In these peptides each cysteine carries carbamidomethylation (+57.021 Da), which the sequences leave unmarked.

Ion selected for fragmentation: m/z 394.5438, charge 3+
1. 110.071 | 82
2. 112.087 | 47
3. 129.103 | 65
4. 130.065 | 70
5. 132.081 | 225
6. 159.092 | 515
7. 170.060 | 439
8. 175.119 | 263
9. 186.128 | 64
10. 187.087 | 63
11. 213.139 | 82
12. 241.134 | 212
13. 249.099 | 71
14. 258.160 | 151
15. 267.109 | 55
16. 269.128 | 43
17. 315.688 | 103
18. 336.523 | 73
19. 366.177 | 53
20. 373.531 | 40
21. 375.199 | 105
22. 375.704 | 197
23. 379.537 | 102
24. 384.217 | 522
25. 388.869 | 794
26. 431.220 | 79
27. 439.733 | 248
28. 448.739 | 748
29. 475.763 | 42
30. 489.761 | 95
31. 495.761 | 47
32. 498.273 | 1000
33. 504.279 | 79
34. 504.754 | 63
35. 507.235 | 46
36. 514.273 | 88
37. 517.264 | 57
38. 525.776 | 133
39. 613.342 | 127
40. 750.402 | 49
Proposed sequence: WVEHVRAER
Certainty: near certain, 99%
Mods: none
Backbone bonds with an ion: 7 of 8
Order not shown by the fragments: V5-R6
Explained peaks:
ion	m/z
imm(H)	110.071
imm(R-NH3)	112.087
imm(W)	159.092
y1	175.119
internal EH-H2O	249.099
a2	258.160
internal EH	267.109
y5^2	315.688
internal VEH	366.177
y3	375.199
y6-NH3^2	375.704
y6^2	384.217
precursor-NH3^3	388.869
b7-NH3^2	431.220
b7^2	439.733
y7^2	448.739
y8-NH3^2	489.761
y8^2	498.273
y4-NH3	514.273
y5-NH3	613.342
y6-NH3	750.402

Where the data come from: Peptides were fragmented with HCD. Origin: chemical peptide synthesis.